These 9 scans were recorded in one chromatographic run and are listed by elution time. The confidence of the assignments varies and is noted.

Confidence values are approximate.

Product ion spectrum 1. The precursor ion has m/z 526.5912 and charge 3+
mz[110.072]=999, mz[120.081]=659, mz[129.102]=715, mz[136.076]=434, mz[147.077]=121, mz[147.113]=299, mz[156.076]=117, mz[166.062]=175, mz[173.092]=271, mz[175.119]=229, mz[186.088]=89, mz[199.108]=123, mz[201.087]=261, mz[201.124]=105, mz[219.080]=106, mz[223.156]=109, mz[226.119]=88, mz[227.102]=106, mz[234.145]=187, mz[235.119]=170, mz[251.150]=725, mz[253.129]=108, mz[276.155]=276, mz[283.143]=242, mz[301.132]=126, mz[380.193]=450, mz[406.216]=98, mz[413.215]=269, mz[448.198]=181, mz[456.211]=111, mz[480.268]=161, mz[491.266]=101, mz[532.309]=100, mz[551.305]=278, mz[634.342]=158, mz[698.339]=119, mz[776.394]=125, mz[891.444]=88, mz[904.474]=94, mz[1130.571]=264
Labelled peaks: y1 +K = 147.113 | y2 +S = 234.145 | y5 +GQL = 532.309 | y8 +KED = 904.474 | y10 +PE = 1130.571 | b3 +FYH = 448.198 | y1-H2O = 129.102 | a2 = 283.143 | Imm-H = 110.072 | Imm-F = 120.081 | Imm-Y = 136.076
Suggested sequence: FYHPEKEDGQLSK (prob. 90%)
Mass error: -0.3 ppm; Backbone bonds with an ion: 5 of 12; Observed mass: 1576.752 Da

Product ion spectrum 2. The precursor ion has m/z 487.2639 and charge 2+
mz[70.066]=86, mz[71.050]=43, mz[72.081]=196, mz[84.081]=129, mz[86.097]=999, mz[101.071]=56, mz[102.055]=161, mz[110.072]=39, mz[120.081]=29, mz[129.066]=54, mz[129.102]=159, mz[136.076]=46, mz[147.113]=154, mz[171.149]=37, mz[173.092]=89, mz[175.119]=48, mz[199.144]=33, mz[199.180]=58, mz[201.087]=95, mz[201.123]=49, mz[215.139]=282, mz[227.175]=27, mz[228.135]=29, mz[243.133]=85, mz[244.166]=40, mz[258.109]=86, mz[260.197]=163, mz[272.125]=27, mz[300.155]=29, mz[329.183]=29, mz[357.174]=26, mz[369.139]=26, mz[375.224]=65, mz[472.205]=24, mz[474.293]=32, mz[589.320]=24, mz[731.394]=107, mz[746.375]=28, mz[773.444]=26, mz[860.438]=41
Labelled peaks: y1 +K = 147.113 | y2 +L = 260.197 | y3 +D = 375.224 | y4 +V = 474.293 | y7 +GAE = 731.394 | y8 +E = 860.438 | b2 +LE = 243.133 | b3 +G = 300.155 | y1-H2O = 129.102 | a2 = 215.139 | internal GA-CO = 101.071 | internal GA = 129.066 | internal AE-CO = 173.092 | internal AE = 201.087 | internal EGA = 258.109 | internal GAEV = 357.174 | Imm-V = 72.081 | Imm-K-NH3 = 84.081 | Imm-L/I = 86.097 | Imm-E = 102.055
Suggested sequence: LEGAEVDLK (prob. 99%)
Mass error: +0.5 ppm; Backbone bonds with an ion: 7 of 8; Observed mass: 972.513 Da

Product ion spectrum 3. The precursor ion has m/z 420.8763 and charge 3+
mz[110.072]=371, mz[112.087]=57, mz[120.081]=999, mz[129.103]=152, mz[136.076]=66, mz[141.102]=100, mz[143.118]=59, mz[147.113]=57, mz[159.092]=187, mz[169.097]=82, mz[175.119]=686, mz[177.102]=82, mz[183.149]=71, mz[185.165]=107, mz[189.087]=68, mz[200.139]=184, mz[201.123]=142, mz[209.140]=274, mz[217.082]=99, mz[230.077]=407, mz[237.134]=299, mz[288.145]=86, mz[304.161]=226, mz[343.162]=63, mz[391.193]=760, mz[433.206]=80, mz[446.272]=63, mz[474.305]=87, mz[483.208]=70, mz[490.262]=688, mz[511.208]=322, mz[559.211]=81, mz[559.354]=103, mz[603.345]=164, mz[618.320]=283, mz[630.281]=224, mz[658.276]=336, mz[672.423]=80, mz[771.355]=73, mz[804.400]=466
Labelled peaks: y1 +R = 175.119 | y2 +E = 304.161 | y3 +S = 391.193 | y4 +V = 490.262 | y5 +L = 603.345 | b2 +HV = 237.134 | b5 +C(+57.02)GG = 511.208 | b6 +F = 658.276 | b7 +L = 771.355 | a2 = 209.140 | a6 = 630.281 | internal SE-CO = 189.087 | internal SE = 217.082 | Imm-H = 110.072 | Imm-R-NH3 = 112.087 | Imm-F = 120.081
Suggested sequence: HVC(+57.02)GGFLVSER (prob. 99%)
Mass error: -0.8 ppm; Backbone bonds with an ion: 7 of 10; Observed mass: 1259.607 Da

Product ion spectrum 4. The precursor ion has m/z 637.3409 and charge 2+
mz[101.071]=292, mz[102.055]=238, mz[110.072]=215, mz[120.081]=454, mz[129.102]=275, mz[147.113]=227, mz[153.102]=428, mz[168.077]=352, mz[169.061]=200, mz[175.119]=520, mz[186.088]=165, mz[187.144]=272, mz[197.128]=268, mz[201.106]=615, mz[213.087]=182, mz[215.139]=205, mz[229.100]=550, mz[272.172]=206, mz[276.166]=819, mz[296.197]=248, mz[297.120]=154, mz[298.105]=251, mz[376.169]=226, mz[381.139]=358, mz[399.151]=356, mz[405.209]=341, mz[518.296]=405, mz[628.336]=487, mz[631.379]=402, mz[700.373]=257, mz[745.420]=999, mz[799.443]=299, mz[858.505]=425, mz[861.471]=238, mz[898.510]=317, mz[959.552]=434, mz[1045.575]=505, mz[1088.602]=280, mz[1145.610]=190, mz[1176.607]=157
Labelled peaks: y1 +R = 175.119 | y2 +T = 276.166 | y3 +E = 405.209 | y4 +L = 518.296 | y5 +L = 631.379 | y6 +N = 745.420 | y7 +L = 858.505 | y8 +T = 959.552 | y9 +E = 1088.602 | y10 +G = 1145.610 | b2 +QG = 186.088 | b2-H2O = 168.077 | b2-NH3 = 169.061 | b3-H2O = 297.120 | b3-NH3 = 298.105 | b4-NH3 = 399.151 | a1 = 101.071 | p-H2O++ = 628.336 | internal TL-CO = 187.144 | internal TL-H2O = 197.128 | internal TL = 215.139 | Imm-E = 102.055
Suggested sequence: QGETLNLLETR (prob. 99%)
Mass error: -0.1 ppm; Backbone bonds with an ion: 10 of 10; Observed mass: 1272.667 Da

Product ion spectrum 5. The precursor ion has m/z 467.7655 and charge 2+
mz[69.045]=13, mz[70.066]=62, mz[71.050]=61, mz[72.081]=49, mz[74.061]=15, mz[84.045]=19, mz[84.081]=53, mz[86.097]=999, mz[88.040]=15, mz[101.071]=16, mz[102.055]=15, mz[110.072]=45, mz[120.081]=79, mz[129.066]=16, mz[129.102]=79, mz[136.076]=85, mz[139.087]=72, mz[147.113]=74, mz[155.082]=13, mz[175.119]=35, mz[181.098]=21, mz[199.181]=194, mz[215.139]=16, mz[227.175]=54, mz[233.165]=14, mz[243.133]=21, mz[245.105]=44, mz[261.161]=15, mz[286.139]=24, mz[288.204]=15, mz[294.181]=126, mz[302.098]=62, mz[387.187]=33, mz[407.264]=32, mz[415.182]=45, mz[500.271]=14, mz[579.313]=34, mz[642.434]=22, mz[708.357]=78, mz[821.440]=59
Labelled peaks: y1 +K = 147.113 | y2 +F = 294.181 | y3 +I = 407.264 | y5 +GD = 579.313 | y6 +E = 708.357 | y7 +L = 821.440 | b2 +IL = 227.175 | y1-H2O = 129.102 | a2 = 199.181 | internal LE-CO = 215.139 | internal IF-CO = 233.165 | internal LE = 243.133 | internal IF = 261.161 | internal GDI = 286.139 | internal EGD = 302.098 | internal LEGD = 415.182 | Imm-E-H2O = 84.045 | Imm-K-NH3 = 84.081 | Imm-L/I = 86.097 | Imm-D = 88.040 | Imm-E = 102.055 | Imm-F = 120.081
Suggested sequence: ILEGDIFK (prob. 75%); or ILEVEGFK (prob. 25%)
The fragments do not clearly separate these candidates.
Observed mass: 933.516 Da

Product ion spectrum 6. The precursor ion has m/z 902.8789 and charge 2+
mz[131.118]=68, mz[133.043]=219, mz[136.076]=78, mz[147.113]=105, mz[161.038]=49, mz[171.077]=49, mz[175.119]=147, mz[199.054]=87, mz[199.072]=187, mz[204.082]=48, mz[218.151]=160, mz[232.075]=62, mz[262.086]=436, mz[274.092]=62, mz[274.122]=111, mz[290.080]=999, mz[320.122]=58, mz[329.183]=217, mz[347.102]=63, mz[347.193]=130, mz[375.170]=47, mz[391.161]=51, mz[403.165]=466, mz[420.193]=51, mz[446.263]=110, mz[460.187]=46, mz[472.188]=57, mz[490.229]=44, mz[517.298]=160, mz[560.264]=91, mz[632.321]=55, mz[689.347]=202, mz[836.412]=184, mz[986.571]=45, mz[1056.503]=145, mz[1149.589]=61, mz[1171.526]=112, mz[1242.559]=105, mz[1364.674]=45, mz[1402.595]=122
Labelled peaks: y1 +K = 147.113 | y2 +A = 218.151 | y3 +E = 347.193 | y4 +V = 446.263 | y5 +A = 517.298 | y6 +D = 632.321 | y7 +G = 689.347 | y8 +F = 836.412 | y10 +GY = 1056.503 | y11 +D = 1171.526 | y12 +A = 1242.559 | y13 +C(+57.02) = 1402.595 | b2 +C(+57.02)E = 290.080 | b3 +L = 403.165 | y3-H2O = 329.183 | a1 = 133.043 | a2 = 262.086 | a3 = 375.170 | internal C(+57.02)A = 232.075 | internal LC(+57.02) = 274.122 | internal FGD = 320.122 | internal C(+57.02)AD = 347.102 | internal FGDA = 391.161 | internal LC(+57.02)AD = 460.187 | Imm-Y = 136.076
Suggested sequence: C(+57.02)ELC(+57.02)ADGYFGDAVEAK (prob. 99%)
Mass error: -0.6 ppm; Backbone bonds with an ion: 13 of 15; Observed mass: 1803.743 Da

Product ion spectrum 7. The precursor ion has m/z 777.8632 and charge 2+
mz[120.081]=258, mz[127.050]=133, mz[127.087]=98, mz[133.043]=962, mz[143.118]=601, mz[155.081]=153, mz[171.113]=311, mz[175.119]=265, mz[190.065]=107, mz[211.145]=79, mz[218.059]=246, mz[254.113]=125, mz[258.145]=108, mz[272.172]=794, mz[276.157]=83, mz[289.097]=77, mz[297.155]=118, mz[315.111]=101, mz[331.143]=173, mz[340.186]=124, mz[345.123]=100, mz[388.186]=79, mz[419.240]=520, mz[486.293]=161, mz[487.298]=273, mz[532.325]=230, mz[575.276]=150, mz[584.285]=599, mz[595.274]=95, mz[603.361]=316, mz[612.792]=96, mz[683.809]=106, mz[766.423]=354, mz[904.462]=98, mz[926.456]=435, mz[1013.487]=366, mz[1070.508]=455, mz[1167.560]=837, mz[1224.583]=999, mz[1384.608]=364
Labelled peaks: y1 +R = 175.119 | y2 +P = 272.172 | y3 +F = 419.240 | y4 +L = 532.325 | y5 +A = 603.361 | y6 +Y = 766.423 | y7 +C(+57.02) = 926.456 | y8 +S = 1013.487 | y9 +G = 1070.508 | y10 +P = 1167.560 | y10++ = 584.285 | y11 +G = 1224.583 | y11++ = 612.792 | y12 +C(+57.02) = 1384.608 | b2 +AV = 171.113 | b3 +C(+57.02) = 331.143 | y10-H2O++ = 575.276 | y12-H2O++ = 683.809 | a2 = 143.118 | internal GP-CO = 127.087 | internal GP = 155.081 | internal C(+57.02)G-CO = 190.065 | internal C(+57.02)G = 218.059 | internal C(+57.02)GP = 315.111 | Imm-F = 120.081 | Imm-C(cam) = 133.043
Suggested sequence: AVC(+57.02)GPGSC(+57.02)YALFPR (prob. 99%)
Mass error: -0.0 ppm; Backbone bonds with an ion: 12 of 13; Observed mass: 1553.712 Da

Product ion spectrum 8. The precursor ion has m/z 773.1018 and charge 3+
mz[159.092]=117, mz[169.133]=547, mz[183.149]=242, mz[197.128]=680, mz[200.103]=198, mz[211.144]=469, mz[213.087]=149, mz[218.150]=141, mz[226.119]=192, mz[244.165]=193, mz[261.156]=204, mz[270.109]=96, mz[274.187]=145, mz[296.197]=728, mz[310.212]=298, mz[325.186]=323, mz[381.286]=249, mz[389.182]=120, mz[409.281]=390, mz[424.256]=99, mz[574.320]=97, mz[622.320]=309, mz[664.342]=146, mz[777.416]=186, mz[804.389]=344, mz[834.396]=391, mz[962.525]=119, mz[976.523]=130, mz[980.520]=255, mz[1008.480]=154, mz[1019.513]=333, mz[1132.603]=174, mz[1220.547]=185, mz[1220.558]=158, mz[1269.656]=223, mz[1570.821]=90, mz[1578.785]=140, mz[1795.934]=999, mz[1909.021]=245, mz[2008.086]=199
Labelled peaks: y2 +AK = 218.150 | y6 = 622.320 | y8 +PD = 834.396 | y10 +GK = 1019.513 | y11 +L = 1132.603 | y12 +H = 1269.656 | y15 +STL = 1570.821 | y17 +PQ = 1795.934 | y18 +L = 1909.021 | y19 +V = 2008.086 | b2 +LP = 211.144 | b3 +V = 310.212 | b4 +V = 409.281 | a2 = 183.149 | a4 = 381.286 | internal PV-CO = 169.133 | internal PV = 197.128 | internal PD = 213.087 | internal PQ = 226.119 | internal PVV = 296.197 | internal PQSTLH = 664.342
Suggested sequence: LPVVLPQSTLHLGKPDFGAEAK (prob. 99%)
Mass error: -0.3 ppm; Backbone bonds with an ion: 11 of 21; Observed mass: 2316.284 Da

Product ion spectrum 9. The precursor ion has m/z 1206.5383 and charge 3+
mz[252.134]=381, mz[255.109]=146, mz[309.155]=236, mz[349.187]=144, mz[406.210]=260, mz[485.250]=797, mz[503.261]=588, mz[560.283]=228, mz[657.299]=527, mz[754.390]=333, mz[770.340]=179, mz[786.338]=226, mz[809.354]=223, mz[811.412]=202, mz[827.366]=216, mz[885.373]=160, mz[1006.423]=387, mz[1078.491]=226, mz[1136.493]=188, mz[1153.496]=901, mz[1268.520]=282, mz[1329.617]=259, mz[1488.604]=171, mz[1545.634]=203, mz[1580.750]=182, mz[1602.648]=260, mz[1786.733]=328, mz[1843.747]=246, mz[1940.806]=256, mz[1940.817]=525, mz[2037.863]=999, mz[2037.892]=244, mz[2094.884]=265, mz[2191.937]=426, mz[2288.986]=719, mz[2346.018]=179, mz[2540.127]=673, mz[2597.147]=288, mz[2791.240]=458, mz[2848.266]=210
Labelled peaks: y3 +FYR = 485.250 | y5 +GD = 657.299 | y6 +E = 786.338 | y8 +GY = 1006.423 | y9 +F = 1153.496 | y10 +D = 1268.520 | y12 +GY = 1488.604 | y13 +G = 1545.634 | y14 +G = 1602.648 | y16 +PS = 1786.733 | y17 +G = 1843.747 | y18 +P = 1940.806 | y19 +P = 2037.863 | y20 +G = 2094.884 | y21 +P = 2191.937 | y22 +P = 2288.986 | y23 +G = 2346.018 | y25 +PP = 2540.127 | y26 +G = 2597.147 | y28 +PP = 2791.240 | y29 +G = 2848.266 | b9 = 770.340 | b10 +G = 827.366 | b13 +PPG = 1078.491 | b16 +PPG = 1329.617 | b19 +PPG = 1580.750 | y22-NH3++ = 1136.493 | b3-H2O = 255.109 | b10-H2O = 809.354 | internal GPP = 252.134 | internal GPPG = 309.155 | internal PPGP = 349.187 | internal PGPPG = 406.210 | internal PPGPPG = 503.261
Suggested sequence: GSQGSQGPAGPPGPPGPPGPPGPSGGGYDFGYEGDFYR (prob. 99%)
Mass error: +0.3 ppm; Backbone bonds with an ion: 21 of 37; Observed mass: 3616.593 Da

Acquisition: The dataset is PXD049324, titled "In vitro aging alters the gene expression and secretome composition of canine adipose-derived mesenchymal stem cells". The sample is from Canis lupus familiaris. Experimental condition: strain: adipose-derived mesenchymal stem cells; material: secretome (conditioned culture medium); health: healthy donor; medium: serum-free DMEM low glucose, 48 h; extract: TCA/deoxycholate protein precipitation, trypsin digest. enzyme=trypsin. The peptides were measured on Q Exactive Plus.